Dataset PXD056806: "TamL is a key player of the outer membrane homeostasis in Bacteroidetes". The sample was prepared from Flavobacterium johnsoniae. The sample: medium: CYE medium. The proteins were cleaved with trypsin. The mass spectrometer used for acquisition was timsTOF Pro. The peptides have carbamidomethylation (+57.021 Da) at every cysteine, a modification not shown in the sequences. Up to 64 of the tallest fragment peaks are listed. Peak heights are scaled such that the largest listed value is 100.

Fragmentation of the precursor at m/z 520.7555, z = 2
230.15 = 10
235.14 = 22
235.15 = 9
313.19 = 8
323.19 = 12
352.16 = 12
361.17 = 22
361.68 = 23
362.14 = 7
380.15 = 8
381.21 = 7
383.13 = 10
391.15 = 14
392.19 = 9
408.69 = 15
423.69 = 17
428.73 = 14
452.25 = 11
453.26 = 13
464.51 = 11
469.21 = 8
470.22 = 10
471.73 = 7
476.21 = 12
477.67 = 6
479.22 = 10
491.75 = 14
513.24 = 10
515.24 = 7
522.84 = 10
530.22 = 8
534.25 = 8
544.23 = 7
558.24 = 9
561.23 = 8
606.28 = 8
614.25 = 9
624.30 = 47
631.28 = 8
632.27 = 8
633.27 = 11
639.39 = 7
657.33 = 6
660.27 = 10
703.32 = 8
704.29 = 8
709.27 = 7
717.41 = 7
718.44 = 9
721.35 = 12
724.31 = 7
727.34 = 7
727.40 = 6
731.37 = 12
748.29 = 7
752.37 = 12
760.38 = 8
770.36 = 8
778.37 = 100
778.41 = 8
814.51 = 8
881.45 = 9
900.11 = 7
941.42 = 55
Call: VYGPGN(deam)AYAK
Probability correct: 0.95
Could also be: n/a
Modified residues: deamidation on N6
Elemental formula: C48H69N11O15
Theoretical neutral mass: 1039.4975 Da
Backbone bonds with an ion: 6 of 9
Protein's organism: Flavobacterium johnsoniae
Stretches of unproven order: G5-N6, Y8-K10
What each peak is:
230.15 = 10 = unknown
235.14 = 22 = a2
235.15 = 9 = unknown
313.19 = 8 = unknown
323.19 = 12 = unknown
352.16 = 12 = unknown
361.17 = 22 = y7^2
361.68 = 23 = unknown
362.14 = 7 = unknown
380.15 = 8 = unknown
381.21 = 7 = y3
383.13 = 10 = unknown
391.15 = 14 = unknown
392.19 = 9 = unknown
408.69 = 15 = unknown
423.69 = 17 = unknown
428.73 = 14 = unknown
452.25 = 11 = y4
453.26 = 13 = unknown
464.51 = 11 = unknown
469.21 = 8 = unknown
470.22 = 10 = unknown
471.73 = 7 = unknown
476.21 = 12 = unknown
477.67 = 6 = unknown
479.22 = 10 = unknown
491.75 = 14 = unknown
513.24 = 10 = unknown
515.24 = 7 = unknown
522.84 = 10 = unknown
530.22 = 8 = unknown
534.25 = 8 = unknown
544.23 = 7 = unknown
558.24 = 9 = unknown
561.23 = 8 = unknown
606.28 = 8 = unknown
614.25 = 9 = unknown
624.30 = 47 = y6
631.28 = 8 = unknown
632.27 = 8 = unknown
633.27 = 11 = unknown
639.39 = 7 = unknown
657.33 = 6 = unknown
660.27 = 10 = unknown
703.32 = 8 = unknown
704.29 = 8 = unknown
709.27 = 7 = unknown
717.41 = 7 = unknown
718.44 = 9 = unknown
721.35 = 12 = y7
724.31 = 7 = unknown
727.34 = 7 = unknown
727.40 = 6 = unknown
731.37 = 12 = unknown
748.29 = 7 = unknown
752.37 = 12 = unknown
760.38 = 8 = unknown
770.36 = 8 = unknown
778.37 = 100 = y8
778.41 = 8 = unknown
814.51 = 8 = unknown
881.45 = 9 = unknown
900.11 = 7 = unknown
941.42 = 55 = y9